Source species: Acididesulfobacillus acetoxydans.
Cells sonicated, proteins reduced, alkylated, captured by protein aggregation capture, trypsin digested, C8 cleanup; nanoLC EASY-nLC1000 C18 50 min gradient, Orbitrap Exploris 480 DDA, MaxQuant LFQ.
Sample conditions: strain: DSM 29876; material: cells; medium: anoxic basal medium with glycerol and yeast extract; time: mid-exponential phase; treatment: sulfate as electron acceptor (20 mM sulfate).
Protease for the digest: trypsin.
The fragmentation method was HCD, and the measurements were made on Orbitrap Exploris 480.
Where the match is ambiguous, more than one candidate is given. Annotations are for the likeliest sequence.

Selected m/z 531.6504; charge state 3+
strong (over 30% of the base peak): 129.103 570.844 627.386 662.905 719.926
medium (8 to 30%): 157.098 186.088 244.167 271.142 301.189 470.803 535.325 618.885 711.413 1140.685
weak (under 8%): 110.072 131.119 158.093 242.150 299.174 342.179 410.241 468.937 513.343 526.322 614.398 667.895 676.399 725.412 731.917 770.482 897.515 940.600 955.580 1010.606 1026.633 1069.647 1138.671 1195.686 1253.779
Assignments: y2 +PK = 244.167 | y5 +KIE = 614.398 | y8 +ELV = 955.580 | y9 +A = 1026.633 | y11++ +PL = 618.885 | y12++ +D = 676.399 | b2 +LQ = 242.150 | y1-H2O = 129.103 | y12-NH3++ = 667.895 | y13-NH3++ = 731.917
Suggested sequence: LQDPLAELVKIEPK
Confidence in the match: fairly high, 90%
Mods: none
Calculated mass: 1591.9185 Da
Error: +6.8 ppm
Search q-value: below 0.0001
Taxon: Acididesulfobacillus acetoxydans
Another precursor seems to contribute: GVNALAEAVRVTLGPK, charge 3, m/z 532.32; its peaks: b2 = 157.098 | b3 = 271.142 | y3 = 301.189 | b4 = 342.179 | y9 = 940.600 | y10 = 1069.647 | y11 = 1140.685